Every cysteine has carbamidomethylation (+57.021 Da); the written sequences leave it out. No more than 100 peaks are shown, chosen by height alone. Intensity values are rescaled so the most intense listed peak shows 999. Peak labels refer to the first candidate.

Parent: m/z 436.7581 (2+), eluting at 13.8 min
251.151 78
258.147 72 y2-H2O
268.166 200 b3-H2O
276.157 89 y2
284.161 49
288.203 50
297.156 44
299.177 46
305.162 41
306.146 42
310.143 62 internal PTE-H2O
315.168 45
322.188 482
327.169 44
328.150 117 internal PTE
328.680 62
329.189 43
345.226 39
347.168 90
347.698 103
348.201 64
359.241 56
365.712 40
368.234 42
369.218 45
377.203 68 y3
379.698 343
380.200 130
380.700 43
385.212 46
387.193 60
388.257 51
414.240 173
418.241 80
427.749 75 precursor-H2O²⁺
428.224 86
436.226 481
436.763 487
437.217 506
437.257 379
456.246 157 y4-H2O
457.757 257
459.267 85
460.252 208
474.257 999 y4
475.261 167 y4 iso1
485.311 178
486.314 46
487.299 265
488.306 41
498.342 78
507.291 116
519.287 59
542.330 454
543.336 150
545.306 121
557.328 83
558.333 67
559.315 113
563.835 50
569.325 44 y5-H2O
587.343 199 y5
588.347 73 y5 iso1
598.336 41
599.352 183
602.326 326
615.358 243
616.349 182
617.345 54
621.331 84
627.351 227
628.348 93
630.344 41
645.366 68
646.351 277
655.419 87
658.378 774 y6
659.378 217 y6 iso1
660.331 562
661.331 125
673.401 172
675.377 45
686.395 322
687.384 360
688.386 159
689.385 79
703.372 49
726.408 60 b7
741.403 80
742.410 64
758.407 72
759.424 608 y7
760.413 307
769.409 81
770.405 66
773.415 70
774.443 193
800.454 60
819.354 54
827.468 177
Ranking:
  LTALPTEK	99%
Mods: none; Theoretical neutral mass: 871.5015 Da; Cleavages seen: 7 of 7; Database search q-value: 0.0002; Observed mass: 871.502 Da; Residues whose order the peaks leave open: none

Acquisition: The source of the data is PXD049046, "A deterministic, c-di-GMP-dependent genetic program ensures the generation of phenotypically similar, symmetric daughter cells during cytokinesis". organism=Myxococcus xanthus. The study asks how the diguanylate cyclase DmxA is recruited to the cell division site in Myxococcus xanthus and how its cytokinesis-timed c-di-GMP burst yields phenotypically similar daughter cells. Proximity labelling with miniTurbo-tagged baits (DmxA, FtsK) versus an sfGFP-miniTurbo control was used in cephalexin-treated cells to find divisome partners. Protease used: trypsin. The peptide ions were fragmented by HCD; the mass spectrometer was Orbitrap Exploris 480.